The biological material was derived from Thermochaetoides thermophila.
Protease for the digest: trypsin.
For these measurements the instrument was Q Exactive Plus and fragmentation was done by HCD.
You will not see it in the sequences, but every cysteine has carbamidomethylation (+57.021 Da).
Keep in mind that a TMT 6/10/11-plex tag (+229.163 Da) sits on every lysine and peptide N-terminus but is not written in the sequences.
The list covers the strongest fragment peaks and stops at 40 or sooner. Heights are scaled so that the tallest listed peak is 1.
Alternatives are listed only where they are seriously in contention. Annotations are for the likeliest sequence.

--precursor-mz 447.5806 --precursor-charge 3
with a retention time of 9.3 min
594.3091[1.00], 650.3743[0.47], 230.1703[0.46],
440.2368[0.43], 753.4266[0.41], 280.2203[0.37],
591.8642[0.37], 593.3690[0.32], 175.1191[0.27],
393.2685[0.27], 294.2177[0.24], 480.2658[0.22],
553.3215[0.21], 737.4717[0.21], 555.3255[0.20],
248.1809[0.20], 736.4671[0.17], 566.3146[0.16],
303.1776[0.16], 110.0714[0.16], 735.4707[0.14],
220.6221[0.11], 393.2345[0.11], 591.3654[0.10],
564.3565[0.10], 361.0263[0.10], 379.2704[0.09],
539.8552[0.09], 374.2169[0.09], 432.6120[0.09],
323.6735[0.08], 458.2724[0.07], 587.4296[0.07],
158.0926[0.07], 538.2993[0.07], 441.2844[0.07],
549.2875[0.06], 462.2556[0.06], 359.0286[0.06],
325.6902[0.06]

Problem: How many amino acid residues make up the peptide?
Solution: Its length is 10 residues.

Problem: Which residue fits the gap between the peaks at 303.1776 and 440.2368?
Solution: The peaks are 137.0592 apart, matching histidine (H) with residue mass 137.0589.

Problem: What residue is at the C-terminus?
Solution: Arginine, symbol R.

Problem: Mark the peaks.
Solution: 175.1191 -> y1 +R, 303.1776 -> y3 +GA, 440.2368 -> y4 +H, 220.6221 -> y4^2, 553.3215 -> y5 +I, 650.3743 -> y6 +P, 325.6902 -> y6^2, 374.2169 -> y7^2 +P, 393.2345 -> b1 +Y, 480.2658 -> b2 +S, 594.3091 -> b3 +N, 158.0926 -> y1-NH3, 462.2556 -> b2-H2O, 566.3146 -> a3, 110.0714 -> Imm-H, 230.1703 -> cleaved tag

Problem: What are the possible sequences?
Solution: {"YSNPPIHGAR": 0.99}

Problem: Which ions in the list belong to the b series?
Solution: b1, b2 and b3.

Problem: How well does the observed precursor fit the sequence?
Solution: The calculated m/z is 447.5806, so the error is 0.0 ppm.